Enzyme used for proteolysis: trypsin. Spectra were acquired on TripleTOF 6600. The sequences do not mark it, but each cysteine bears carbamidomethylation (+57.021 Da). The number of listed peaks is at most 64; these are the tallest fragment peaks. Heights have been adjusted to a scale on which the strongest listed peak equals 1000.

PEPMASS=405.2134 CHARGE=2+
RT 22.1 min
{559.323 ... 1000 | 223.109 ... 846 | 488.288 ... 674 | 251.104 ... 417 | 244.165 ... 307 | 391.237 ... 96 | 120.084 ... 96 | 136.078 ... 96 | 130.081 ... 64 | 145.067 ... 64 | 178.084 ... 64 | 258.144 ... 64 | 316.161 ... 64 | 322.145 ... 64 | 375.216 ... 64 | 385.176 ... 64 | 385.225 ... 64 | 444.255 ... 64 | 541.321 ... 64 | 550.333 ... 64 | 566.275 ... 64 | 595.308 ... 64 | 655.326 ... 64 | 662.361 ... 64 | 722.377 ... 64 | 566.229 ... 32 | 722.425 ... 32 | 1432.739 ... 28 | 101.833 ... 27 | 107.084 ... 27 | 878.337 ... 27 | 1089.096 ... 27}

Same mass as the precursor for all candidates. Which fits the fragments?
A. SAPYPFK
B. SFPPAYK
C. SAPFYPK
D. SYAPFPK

SYAPFPK (D). The b and y ion matches total 2 for A, 1 for B, 2 for C and 7 for D.

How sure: high
What each peak is: 244.165 y2, 391.237 y3, 488.288 y4, 559.323 y5, 722.377 y6, 251.104 b2, 322.145 b3, 223.109 a2, 136.078 imm(Y)